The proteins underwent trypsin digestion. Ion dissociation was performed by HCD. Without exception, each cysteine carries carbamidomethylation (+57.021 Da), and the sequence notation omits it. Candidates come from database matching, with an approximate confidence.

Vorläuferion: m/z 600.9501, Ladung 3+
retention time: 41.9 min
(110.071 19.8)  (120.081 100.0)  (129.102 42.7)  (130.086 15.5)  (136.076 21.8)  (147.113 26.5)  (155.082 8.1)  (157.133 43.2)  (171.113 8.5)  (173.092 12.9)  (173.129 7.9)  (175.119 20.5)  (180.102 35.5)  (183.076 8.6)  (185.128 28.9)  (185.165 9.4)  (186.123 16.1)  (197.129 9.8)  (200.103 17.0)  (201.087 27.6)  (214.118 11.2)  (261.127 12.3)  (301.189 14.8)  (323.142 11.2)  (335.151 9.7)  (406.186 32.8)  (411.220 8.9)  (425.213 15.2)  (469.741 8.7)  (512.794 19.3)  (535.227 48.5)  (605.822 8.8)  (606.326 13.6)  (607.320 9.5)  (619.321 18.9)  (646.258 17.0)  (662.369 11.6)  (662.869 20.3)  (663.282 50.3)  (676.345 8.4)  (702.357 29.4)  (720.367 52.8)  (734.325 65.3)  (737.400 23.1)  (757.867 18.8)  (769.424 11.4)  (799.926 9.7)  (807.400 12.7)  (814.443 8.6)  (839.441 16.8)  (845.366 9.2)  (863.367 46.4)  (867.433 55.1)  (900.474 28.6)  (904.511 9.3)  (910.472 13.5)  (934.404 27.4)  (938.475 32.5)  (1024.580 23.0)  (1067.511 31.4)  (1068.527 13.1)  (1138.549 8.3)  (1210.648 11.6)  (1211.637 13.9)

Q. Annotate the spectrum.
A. 120.08: imm F; 136.08: imm Y; 157.13: internal AL-CO; 173.09: internal AE-CO; 175.12: y1; 183.08: internal AE-H2O; 185.13: internal AL; 200.10: internal AQ; 201.09: internal AE; 323.14: y5-H2O²⁺; 335.15: y2; 406.19: y3; 425.21: b7-H2O²⁺; 469.74: b8²⁺; 535.23: y4; 619.32: b5; 646.26: y5-NH3; 663.28: y5; 702.36: b6-H2O; 720.37: b6; 734.33: y6; 839.44: a7; 845.37: y7-H2O; 863.37: y7; 867.43: b7; 910.47: a8; 934.40: y8; 938.48: b8; 1067.51: b9; 1138.55: b10

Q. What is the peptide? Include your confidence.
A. DRYALTFAEAQEACR (confident)